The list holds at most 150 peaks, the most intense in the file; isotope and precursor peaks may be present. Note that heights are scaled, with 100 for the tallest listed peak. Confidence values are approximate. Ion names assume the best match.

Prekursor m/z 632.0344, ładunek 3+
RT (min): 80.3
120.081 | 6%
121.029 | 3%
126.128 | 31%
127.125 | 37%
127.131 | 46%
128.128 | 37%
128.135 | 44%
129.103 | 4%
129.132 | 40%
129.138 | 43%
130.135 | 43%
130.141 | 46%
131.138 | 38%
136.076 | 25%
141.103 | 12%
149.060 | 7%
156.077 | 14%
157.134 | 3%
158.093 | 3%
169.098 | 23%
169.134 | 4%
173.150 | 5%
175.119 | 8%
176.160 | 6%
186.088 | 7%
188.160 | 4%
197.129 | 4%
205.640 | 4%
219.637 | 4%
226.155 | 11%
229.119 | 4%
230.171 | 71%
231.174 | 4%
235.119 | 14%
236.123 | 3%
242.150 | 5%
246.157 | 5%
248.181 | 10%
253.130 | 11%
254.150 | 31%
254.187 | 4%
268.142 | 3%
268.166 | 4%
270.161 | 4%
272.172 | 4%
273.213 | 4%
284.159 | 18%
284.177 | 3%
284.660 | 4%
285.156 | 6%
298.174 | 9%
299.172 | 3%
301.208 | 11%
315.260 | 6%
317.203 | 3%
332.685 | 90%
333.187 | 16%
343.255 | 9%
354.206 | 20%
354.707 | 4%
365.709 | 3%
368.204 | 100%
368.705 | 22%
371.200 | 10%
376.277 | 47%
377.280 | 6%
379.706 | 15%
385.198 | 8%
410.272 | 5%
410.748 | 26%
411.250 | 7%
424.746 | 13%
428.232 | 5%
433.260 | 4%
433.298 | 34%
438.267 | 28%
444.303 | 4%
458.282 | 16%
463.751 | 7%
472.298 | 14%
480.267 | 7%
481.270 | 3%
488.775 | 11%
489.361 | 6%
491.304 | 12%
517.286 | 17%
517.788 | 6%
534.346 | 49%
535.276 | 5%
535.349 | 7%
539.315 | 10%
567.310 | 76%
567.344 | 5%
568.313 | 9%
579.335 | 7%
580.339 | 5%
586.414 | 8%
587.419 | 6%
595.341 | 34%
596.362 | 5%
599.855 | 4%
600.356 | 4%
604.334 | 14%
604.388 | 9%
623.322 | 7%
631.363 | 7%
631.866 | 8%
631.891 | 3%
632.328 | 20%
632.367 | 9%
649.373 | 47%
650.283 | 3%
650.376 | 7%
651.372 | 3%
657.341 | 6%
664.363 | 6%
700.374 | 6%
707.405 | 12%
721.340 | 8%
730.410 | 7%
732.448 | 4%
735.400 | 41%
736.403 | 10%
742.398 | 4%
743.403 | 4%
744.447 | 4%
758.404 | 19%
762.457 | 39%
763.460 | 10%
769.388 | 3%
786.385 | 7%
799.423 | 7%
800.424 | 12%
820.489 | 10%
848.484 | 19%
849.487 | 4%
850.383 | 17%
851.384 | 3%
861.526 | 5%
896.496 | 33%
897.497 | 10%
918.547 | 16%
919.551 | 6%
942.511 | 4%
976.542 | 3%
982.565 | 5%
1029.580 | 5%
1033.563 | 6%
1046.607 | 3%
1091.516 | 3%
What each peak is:
  376.277 y1
  433.298 y2
  534.346 y3
  649.373 y4
  762.457 y5
  861.526 y6
  918.547 y7
  1046.607 y8
  301.208 b1
  438.267 b2
  219.637 b2²⁺
  567.310 b3
  284.159 b3²⁺
  664.363 b4
  332.685 b4²⁺
  735.400 b5
  368.204 b5²⁺
  848.484 b6
  424.746 b6²⁺
  976.542 b7
  488.775 b7²⁺
  1033.563 b8
  517.286 b8²⁺
  631.363 y4-H2O
  744.447 y5-H2O
  1029.580 y8-NH3
  480.267 b7-NH3²⁺
  273.213 a1
  410.272 a2
  539.315 a3
  707.405 a5
  820.489 a6
  141.103 internal PA-CO
  158.093 internal QG-CO
  169.098 internal PA
  186.088 internal QG
  229.119 internal LD
  242.150 internal IQ
  285.156 internal QGV
  299.172 internal IQG
  230.171 tag ion
  126.128 reporter
  127.125 reporter
  127.131 reporter
  128.128 reporter
  128.135 reporter
  129.132 reporter
  129.138 reporter
  130.135 reporter
  130.141 reporter
  131.138 reporter
  231.174 tag ion 13C
  284.660 b3²⁺ 13C
  333.187 b4²⁺ 13C
  368.705 b5²⁺ 13C
  377.280 y1 13C
  517.788 b8²⁺ 13C
  535.349 y3 13C
  568.313 b3 13C
  650.376 y4 13C
  736.403 b5 13C
  763.460 y5 13C
  849.487 b6 13C
  919.551 y7 13C
Candidate peptides:
- (tmt)-AHEPAIQGVLDTGK(tmt)	99%
Theoretical neutral mass: 1893.0726 Da | Error: +4.6 ppm | Explained intensity: 66% | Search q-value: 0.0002 | From protein: Spectrin alpha chain, non-erythrocytic 1 (Sptan1, P16546) | Observed mass: 1893.081 Da | Cleavage: one end was not made by the enzyme

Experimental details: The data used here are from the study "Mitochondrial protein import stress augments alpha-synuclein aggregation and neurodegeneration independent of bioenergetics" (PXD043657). The biological source of the sample is Mus musculus. Recorded for this sample: material: spinal cord, Triton X-100 insoluble fraction; extract: 0.5% Triton X-100 insoluble fraction. Peptides were generated by digestion with trypsin. Instrument for these spectra: Orbitrap Fusion Lumos.